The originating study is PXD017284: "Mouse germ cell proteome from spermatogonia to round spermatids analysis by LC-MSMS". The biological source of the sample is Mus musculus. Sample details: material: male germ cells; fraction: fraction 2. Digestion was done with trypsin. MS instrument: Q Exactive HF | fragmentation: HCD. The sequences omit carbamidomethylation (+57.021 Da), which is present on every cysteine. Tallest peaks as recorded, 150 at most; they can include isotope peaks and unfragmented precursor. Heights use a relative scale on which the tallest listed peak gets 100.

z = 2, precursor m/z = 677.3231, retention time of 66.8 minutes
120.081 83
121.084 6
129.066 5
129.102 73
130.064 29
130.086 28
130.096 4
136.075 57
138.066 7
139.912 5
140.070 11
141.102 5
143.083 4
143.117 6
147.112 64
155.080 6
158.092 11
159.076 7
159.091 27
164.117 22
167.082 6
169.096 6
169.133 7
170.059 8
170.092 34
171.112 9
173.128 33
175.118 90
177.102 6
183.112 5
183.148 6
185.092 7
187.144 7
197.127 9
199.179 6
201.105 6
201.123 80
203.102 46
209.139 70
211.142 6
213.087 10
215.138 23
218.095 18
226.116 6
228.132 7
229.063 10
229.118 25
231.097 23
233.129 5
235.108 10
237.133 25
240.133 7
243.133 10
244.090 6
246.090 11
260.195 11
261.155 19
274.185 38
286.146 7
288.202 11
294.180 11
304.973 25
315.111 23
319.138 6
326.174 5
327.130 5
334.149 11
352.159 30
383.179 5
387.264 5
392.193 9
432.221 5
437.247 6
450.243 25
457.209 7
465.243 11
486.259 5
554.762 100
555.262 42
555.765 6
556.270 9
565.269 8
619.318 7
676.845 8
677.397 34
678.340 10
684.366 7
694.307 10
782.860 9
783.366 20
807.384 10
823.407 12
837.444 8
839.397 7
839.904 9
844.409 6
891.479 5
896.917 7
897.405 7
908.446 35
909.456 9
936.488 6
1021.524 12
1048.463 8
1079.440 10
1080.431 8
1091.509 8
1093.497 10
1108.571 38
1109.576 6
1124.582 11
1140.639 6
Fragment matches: 175.118: y1+ +R, 450.243: y3+ +FQ, 565.269: y4+ +D, 694.307: y5+ +E, 807.384: y6+ +L, 908.446: y7+ +T, 1021.524: y8+ +L, 1108.571: y9+ +S, 246.090: b2+ +NM, 158.092: y1-NH3+, 286.146: y2-NH3+, 1091.509: y9-NH3+, 229.063: b2-NH3+, 315.111: b3-H2O+, 218.095: a2+, 120.081: imm F, 121.084: imm F M+1, 909.456: y7+ M+1, 1109.576: y9+ M+1
Call: NMSLTLEDFQR
Chance of being right: 99%
Runners-up: none in contention
Modified residues: none
Theoretical neutral mass: 1352.6395 Da
Mass error: -5.8 ppm
Share of listed intensity explained: 22%
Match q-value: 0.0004
Organism: Mus musculus